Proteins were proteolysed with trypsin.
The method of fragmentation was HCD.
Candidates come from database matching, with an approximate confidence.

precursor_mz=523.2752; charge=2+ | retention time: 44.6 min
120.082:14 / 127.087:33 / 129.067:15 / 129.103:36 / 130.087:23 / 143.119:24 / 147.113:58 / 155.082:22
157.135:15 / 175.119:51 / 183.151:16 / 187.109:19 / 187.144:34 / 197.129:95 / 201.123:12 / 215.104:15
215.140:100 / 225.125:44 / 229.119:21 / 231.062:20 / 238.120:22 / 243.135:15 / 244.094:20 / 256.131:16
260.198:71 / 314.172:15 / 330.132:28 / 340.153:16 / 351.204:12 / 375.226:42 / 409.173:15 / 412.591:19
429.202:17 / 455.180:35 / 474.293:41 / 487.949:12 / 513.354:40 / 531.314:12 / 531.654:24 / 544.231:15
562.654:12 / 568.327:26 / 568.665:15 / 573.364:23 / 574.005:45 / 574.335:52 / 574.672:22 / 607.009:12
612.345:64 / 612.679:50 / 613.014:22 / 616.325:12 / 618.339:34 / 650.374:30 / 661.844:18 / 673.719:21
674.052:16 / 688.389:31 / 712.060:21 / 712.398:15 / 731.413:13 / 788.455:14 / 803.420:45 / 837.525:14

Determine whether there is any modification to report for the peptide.
No, none.

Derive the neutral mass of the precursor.
The value is 1044.536 Da, the product of (m/z − 1.00728) and 2.

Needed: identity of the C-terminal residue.
K, lysine.

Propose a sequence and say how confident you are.
ELDDVVDLK
Confidence: almost certain
Other candidates: none

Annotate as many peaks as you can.
215.140 → a_2
260.198 → y_2
147.113 → y_1
803.420 → y_7
225.125 → b_2-H2O
375.226 → y_3
474.293 → y_4
129.103 → y_1-H2O
455.180 → b_4-H2O
688.389 → y_6
330.132 → internal DDV
573.364 → y_5
130.087 → y_1-NH3
429.202 → internal DDVV
340.153 → b_3-H2O
243.135 → b_2
314.172 → internal DVV

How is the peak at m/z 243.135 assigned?
m/z 243.135 is b_2: the first 2 residues (EL), charge 1+.

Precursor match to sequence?
The calculated value is m/z 523.2742, and the resulting error is +1.9 ppm.

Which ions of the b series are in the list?
b2.

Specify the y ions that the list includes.
y1, y2, y3, y4, y5, y6 and y7.